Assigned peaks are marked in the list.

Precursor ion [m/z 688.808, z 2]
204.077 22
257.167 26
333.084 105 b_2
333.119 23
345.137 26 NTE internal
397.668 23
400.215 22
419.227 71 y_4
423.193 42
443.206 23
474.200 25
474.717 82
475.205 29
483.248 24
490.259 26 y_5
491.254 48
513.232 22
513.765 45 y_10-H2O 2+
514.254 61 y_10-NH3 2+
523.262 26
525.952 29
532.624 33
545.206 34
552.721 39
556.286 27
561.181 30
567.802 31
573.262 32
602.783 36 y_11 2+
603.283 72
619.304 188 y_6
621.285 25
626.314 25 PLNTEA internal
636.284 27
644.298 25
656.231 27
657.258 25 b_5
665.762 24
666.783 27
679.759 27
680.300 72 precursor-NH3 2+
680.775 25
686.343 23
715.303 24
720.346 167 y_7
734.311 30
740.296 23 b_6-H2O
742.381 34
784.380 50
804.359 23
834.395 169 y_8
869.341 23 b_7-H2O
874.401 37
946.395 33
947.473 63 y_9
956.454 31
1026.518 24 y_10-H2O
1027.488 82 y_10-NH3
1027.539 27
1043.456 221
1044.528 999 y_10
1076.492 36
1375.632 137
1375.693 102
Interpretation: (+57.02)-DC(+57.02)PLNTEAASNK
Probability correct: 80%
Competing matches: D(+57.02)C(+57.02)PLNTEAASNK - 10%
From protein: AP-1 complex subunit beta-1 (Ap1b1, O35643) | Residues: 862-873 | Neutral mass: 1375.601 Da

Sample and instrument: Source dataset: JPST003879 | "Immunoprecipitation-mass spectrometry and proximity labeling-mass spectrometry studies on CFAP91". Biological source: Mus musculus. Sample details: method: nanoLC-MS/MS, timsTOF Pro. Proteins were digested with trypsin.